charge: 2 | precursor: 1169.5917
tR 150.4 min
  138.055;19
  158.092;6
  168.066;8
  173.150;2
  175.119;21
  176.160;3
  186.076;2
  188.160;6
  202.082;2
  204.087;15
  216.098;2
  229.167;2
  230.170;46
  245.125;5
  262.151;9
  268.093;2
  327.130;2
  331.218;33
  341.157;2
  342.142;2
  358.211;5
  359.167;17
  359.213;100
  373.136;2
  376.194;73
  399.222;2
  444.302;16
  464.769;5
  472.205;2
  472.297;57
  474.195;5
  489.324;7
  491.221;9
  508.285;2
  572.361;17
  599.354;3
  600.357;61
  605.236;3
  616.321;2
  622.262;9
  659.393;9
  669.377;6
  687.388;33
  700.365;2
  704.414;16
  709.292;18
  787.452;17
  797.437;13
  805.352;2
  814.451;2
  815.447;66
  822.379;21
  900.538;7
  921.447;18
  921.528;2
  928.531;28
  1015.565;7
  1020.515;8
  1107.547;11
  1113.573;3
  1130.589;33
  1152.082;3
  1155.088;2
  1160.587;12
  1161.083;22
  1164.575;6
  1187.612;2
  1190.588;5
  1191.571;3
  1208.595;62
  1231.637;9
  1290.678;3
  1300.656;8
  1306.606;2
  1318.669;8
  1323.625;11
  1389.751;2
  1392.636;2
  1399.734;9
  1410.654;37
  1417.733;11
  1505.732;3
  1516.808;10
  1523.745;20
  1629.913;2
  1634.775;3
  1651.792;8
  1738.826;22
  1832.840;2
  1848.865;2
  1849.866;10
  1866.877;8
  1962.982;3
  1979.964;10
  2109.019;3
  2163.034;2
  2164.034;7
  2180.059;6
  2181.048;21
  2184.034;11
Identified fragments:
| m/z | ion |
|---|---|
| 359.213 | b1 |
| 376.194 | y3 |
| 815.447 | b5 |
| 1208.595 | y11 |
| 600.357 | b3 |
| 472.297 | b2 |
| 230.170 | intact tag |
| 1410.654 | y13 |
| 331.218 | a1 |
| 1130.589 | b8 |
| 687.388 | b4 |
| 928.531 | b6 |
| 1161.083 | precursor-NH3²⁺ |
| 1738.826 | y16 |
| 822.379 | y7 |
| 175.119 | y1 |
| 1523.745 | y14 |
| 921.447 | y8 |
| 709.292 | y6 |
| 359.167 | y3-NH3 |
| 572.361 | a3 |
| 787.452 | a5 |
| 444.302 | a2 |
| 797.437 | b5-H2O |
| 1160.587 | precursor-H2O²⁺ |
| 1323.625 | y12 |
| 1417.733 | b11 |
| 1107.547 | y10 |
| 1516.808 | b12 |
| 1849.866 | y17-NH3 |
| 1979.964 | y18 |
| 491.221 | y4 |
| 1399.734 | b11-H2O |
| 659.393 | a4 |
| 622.262 | y5 |
| 1231.637 | b9 |
| 262.151 | y2 |
| 1318.669 | b10 |
| 1300.656 | b10-H2O |
| 1651.792 | y15 |
| 1020.515 | y9 |
| 1866.877 | y17 |
| 900.538 | a6 |
| 1015.565 | b7 |
| 158.092 | y1-NH3 |
| 669.377 | b4-H2O |
| 474.195 | y4-NH3 |
| 1190.588 | y11-H2O |
| 245.125 | y2-NH3 |
| 1505.732 | y14-H2O |
| 1113.573 | b8-NH3 |
| 1191.571 | y11-NH3 |
| 1634.775 | y15-NH3 |
| 1962.982 | b16 |
| 1290.678 | a10 |
| 605.236 | y5-NH3 |
| 216.098 | int. QS |
| 1848.865 | y17-H2O |
| 805.352 | y7-NH3 |
| 1392.636 | y13-H2O |
| 202.082 | int. NS |
| 1389.751 | a11 |
| 1306.606 | y12-NH3 |
Proposed sequence: [TMT6plex]-ELQSQISDTSVVLSMDNSR
Est. probability: 0.99
PTMs: a TMT 6/10/11-plex tag on the N-terminus
Chemical formula: C93[13C]4H165N26[15N]O37S
Calculated monoisotopic mass: 2337.1685 Da
Precursor error: +0.2 ppm
Share of listed intensity explained: 85%
Bond coverage: 18 of 18
Neutral mass: 2337.169 Da
Residues the ladder does not order: none

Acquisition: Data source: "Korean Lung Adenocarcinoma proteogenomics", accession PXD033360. Organism of origin: Homo sapiens. Conditions of this sample: material: lung tissue; clinical group: never-smoker lung adenocarcinoma without EGFR or ALK alteration; extract: tryptic peptides, high-pH reversed-phase fraction, global proteome; fraction: 5. Peptides were produced with trypsin as the protease. Instrument used: Q Exactive. Fragmentation used: HCD.